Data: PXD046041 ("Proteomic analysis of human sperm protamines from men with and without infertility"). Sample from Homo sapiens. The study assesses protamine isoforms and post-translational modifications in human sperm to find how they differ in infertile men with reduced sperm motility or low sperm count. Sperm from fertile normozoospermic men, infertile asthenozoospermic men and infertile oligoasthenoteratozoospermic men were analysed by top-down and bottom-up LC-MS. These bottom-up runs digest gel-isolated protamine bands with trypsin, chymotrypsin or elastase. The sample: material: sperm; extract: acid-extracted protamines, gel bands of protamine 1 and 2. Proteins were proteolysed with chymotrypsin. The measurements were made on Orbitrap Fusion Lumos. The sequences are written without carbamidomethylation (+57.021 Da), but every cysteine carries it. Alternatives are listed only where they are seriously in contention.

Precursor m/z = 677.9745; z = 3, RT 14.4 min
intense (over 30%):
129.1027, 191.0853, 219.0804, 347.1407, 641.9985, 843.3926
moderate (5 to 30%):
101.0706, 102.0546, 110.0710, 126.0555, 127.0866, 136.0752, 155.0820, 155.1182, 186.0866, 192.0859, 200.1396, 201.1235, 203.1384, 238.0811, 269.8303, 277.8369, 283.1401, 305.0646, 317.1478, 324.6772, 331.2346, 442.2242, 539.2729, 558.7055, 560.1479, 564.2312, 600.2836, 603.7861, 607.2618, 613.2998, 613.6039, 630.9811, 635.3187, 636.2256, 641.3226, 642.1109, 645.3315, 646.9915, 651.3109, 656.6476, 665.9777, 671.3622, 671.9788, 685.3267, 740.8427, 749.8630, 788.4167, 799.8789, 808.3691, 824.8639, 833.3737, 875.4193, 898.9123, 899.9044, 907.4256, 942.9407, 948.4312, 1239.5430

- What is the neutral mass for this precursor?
  Result 2030.902 Da; calc: (m/z − 1.00728) × 3.

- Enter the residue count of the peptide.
  19 residues long.

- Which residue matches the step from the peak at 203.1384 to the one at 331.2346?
  The residue mass of lysine (K) is 128.0950, which matches the gap of 128.0962.

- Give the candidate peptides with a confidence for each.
  M[Oxidation]AQSTQYEKCGGGQ[Deamidated]SAKAL
Assignment confidence: very likely

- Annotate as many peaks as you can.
  101.07 (immonium Q), 102.05 (immonium E), 136.08 (immonium Y), 155.08 (b2-CH4SO), 191.09 (a2), 203.14 (y2), 219.08 (b2), 283.14 (b3-CH4SO), 317.15 (internal QST), 331.23 (y3), 347.14 (b3), 539.27 (y11++), 656.65 (precursor-CH4SO+++), 671.98 (precursor-H2O+++), 685.33 (y13++), 740.84 (y14-NH3++), 799.88 (y15++), 843.39 (y16++), 898.91 (y17-NH3++), 907.43 (y17++), 942.94 (y18++)

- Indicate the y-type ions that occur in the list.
  y2, y3, y11, y13, y15, y16, y17 and y18.

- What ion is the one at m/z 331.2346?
  Peak m/z 331.2346 -> y3: the last 3 residues (KAL), charge 1+.